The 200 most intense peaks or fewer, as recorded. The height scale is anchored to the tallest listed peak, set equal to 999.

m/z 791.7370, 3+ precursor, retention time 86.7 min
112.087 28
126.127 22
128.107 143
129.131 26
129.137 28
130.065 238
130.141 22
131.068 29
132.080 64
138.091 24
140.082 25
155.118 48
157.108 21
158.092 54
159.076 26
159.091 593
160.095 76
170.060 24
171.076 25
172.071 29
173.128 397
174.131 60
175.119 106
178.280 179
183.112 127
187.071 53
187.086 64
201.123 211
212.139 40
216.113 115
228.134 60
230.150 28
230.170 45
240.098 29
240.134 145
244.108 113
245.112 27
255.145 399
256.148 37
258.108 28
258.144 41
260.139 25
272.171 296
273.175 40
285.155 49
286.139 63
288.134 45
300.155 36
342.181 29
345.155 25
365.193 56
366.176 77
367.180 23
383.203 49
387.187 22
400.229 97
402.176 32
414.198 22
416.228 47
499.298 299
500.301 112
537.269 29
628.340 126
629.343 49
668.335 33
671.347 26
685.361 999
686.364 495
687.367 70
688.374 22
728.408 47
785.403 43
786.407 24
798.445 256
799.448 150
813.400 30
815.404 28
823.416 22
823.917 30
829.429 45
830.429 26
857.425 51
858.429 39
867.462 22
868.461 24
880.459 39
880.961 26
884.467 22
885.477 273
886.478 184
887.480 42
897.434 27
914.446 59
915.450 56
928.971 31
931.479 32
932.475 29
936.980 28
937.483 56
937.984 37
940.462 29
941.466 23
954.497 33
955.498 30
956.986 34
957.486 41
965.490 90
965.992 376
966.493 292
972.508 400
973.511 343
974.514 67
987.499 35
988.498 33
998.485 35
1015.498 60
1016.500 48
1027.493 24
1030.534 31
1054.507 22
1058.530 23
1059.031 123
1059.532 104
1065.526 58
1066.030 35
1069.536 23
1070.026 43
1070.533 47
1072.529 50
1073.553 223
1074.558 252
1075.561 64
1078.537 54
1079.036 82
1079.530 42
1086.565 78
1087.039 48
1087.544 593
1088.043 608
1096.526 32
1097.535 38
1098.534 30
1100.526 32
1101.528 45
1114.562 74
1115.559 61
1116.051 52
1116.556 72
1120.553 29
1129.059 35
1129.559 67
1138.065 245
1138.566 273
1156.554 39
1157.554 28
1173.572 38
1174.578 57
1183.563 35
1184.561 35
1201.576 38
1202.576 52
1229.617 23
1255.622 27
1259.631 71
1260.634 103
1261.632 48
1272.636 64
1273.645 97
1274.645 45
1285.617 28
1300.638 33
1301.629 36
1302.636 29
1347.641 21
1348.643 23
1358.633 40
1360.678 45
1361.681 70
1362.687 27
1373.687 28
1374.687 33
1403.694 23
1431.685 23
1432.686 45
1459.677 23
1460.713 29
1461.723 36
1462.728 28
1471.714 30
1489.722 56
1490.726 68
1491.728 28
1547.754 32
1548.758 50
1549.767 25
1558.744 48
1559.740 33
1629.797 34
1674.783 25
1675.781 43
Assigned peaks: 685.361 y6, 159.091 W immonium, 686.364 y6+i, 972.508 y9, 255.145 y2-NH3, 173.128 a2, 973.511 y9+i, 499.298 y4, 272.171 y2, 885.477 y8, 798.445 y7, 1074.558 y10+i, 1073.553 y10, 201.123 b2, 886.478 y8+i, 799.448 y7+i, 240.134 b3-H2O, 183.112 b2-H2O, 628.340 y5, 216.113 internal-GW-CO, 244.108 internal-GW, 500.301 y4+i, 175.119 y1, 1260.634 y11+i, 400.229 y3, 965.490 y17^2, 1079.036 y19-NH3^2+i, 1086.565 a10, 160.095 W immonium+i, 1114.562 b10, 1116.556 b10+2i, 1259.631 y11, 1361.681 y12+i, 687.367 y6+2i, 1490.726 y13+i, 974.514 y9+2i, 1129.559 y20-NH3^2+i, 1075.561 y10+2i, 286.139 internal-GEV, 1115.559 b10+i, 174.131 a2+i, 228.134 internal-NL, 937.483 y16^2+i, 1489.722 y13, 158.092 y1-NH3, 1078.537 y19-NH3^2, 187.071 internal-GE, 383.203 y3-NH3, 285.155 internal-GNL, 629.343 y5+i, 1261.632 y11+2i, 1087.039 y19^2, 288.134 internal-TW, 1360.678 y12, 887.480 y8+2i, 1079.530 y19-NH3^2+2i, 258.144 b3, 957.486 y17-NH3^2+i, 273.175 y2+i, 1097.535 b10-NH3, 256.148 y2-NH3+i, 937.984 y16^2+2i, 300.155 internal-IGE, 1129.059 y20-NH3^2, 956.986 y17-NH3^2, 1300.638 b11, 668.335 y6-NH3, 954.497 y9-H2O, 402.176 internal-TGWG, 823.917 y14^2+i, 1098.534 b10-NH3+i, 955.498 y9-H2O+i, 172.071 internal-GN, 112.087 R-NH3 immonium, 936.980 y16^2, 1491.728 y13+2i, 230.150 a3, 129.137 reporter ion, 245.112 internal-GW+i, 1362.687 y12+2i, 129.131 reporter ion, 159.076 internal-TG, 345.155 internal-TGW, 260.139 internal-TW-CO, 1058.530 y18^2, 823.416 y14^2, 414.198 internal-GEVQ, 130.141 reporter ion, 688.374 y6+3i, 387.187 internal-SIGE, 884.467 b8, 126.127 reporter ion, 157.108 y1-H2O
Interpretation: VTGWGNLRETWTSSIGEVQPR [confident, 99%]
Modified residues: none; Elemental formula: C104H161N31O33; Error: +0.8 ppm; Matched intensity: 59%; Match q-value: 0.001; Observed mass: 2372.189 Da

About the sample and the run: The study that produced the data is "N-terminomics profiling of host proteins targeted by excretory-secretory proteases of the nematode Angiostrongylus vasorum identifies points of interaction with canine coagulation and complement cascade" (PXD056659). Species in the dataset: Canis lupus familiaris and Angiostrongylus vasorum. The sample: material: plasma (citrate); health: healthy; tmt channels: Angiostrongylus vasorum ESP-treated and PBS control, 5 dogs each; extract: post-polymer N-terminal peptides (TAILS). Enzyme used for proteolysis: trypsin. Run on Orbitrap Fusion Lumos, fragmented with HCD.